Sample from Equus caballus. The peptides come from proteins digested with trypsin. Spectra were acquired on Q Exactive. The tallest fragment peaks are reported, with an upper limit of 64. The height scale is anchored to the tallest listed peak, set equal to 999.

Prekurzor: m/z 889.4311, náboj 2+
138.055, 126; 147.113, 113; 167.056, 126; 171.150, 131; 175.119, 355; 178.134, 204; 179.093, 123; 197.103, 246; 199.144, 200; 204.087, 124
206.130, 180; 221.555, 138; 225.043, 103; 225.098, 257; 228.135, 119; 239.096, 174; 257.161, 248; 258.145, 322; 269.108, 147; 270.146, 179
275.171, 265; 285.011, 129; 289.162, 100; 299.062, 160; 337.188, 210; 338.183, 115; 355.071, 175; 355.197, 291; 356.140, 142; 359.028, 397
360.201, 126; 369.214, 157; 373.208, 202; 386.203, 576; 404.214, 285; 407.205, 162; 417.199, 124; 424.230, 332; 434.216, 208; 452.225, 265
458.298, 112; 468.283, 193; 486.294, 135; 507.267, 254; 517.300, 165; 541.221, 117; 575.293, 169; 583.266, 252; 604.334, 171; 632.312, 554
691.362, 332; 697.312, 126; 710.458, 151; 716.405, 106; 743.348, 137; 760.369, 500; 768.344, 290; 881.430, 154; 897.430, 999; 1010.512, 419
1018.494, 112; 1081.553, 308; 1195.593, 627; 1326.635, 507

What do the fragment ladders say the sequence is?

Since the precursor at m/z 889.4311 has charge 2+, its neutral mass is 1776.848 Da.

y-ion series, C-terminus onward, starting at 19.018 (water plus a proton):
y1 175.119: +156.101 = R
y2 289.162: +114.043 = N
y3 360.201: +71.039 = A
y5 575.293: +215.092 = maybe N + T, or Q + S; order not shown
y6 632.312: +57.019 = G
y7 760.369: +128.057 = Q
y8 897.430: +137.061 = H
y9 1010.512: +113.082 = L/I
y10 1081.553: +71.041 = A
y11 1195.593: +114.040 = N
y12 1326.635: +131.042 = M
Subtract the last y ion from the whole peptide (MH+): 451.22 = unidentified residues

b ions: N-terminus first, starting mass one proton (1.007):
b2 228.135: +227.128 = maybe A + R, or L/I + N, or Q + V; order not shown
b4 452.225: +224.090 = maybe H + S; order not shown
b5 583.266: +131.041 = M
b6 697.312: +114.046 = N
b7 768.344: +71.032 = A
b8 881.430: +113.086 = L/I
b9 1018.494: +137.064 = H

Result: (227.128 Da)(224.090 Da)MNALHQG(215.092 Da)ANR, incomplete where a mass is shown. L = Leu or Ile.

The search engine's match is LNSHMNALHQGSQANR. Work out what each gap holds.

227.128: LN, 227.127 by calculation
224.090: SH, 224.091 by calculation
215.092: SQ, 215.091 by calculation
Total: 1776.844 Da calculated, 1776.848 Da from the precursor.

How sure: almost certain
Marked peaks:
175.119	y1
289.162	y2
360.201	y3
575.293	y5
632.312	y6
760.369	y7
897.430	y8
1010.512	y9
1081.553	y10
1195.593	y11
1326.635	y12
228.135	b2
452.225	b4
583.266	b5
697.312	b6
768.344	b7
881.430	b8
1018.494	b9
743.348	y7-NH3
434.216	b4-H2O
424.230	a4
197.103	SH-CO internal
225.098	SH internal
269.108	HM internal
356.140	SHM internal